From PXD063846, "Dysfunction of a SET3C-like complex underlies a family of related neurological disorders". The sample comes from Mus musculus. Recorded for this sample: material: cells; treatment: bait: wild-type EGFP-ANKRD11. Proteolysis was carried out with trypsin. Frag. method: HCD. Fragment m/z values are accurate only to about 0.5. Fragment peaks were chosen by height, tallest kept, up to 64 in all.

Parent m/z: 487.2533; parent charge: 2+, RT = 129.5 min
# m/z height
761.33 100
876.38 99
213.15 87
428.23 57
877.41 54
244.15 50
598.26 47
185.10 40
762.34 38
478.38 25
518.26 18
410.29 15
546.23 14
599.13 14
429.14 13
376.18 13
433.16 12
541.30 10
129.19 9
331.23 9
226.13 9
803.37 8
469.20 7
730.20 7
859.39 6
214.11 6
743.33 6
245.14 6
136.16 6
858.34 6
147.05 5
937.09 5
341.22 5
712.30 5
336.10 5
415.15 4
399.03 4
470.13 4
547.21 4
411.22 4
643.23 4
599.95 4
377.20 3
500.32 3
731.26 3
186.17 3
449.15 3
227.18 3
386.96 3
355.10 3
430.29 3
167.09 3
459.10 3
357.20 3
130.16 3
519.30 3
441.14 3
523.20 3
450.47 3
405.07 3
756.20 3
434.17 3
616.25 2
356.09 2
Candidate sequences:
1. PDYGIPSPK (tentative)
2. PDYGLPSPK (tentative)
Peak annotations (top candidate): 129.19 [y1-H2O], 136.16 [immonium Y], 147.05 [y1], 185.10 [a2], 213.15 [b2], 226.13 [y2-H2O], 244.15 [y2], 331.23 [y3], 376.18 [b3], 377.20 [b3 M+1], 410.29 [y4-H2O], 415.15 [b4-H2O], 428.23 [y4], 429.14 [y4 M+1], 433.16 [b4], 434.17 [b4 M+1], 478.38 [precursor-H2O 2+], 518.26 [a5], 541.30 [y5], 546.23 [b5], 547.21 [b5 M+1], 598.26 [y6], 599.13 [y6 M+1], 643.23 [b6], 712.30 [b7-H2O], 743.33 [y7-H2O], 761.33 [y7], 762.34 [y7 M+1], 858.34 [y8-H2O], 859.39 [y8-NH3], 876.38 [y8], 877.41 [y8 M+1]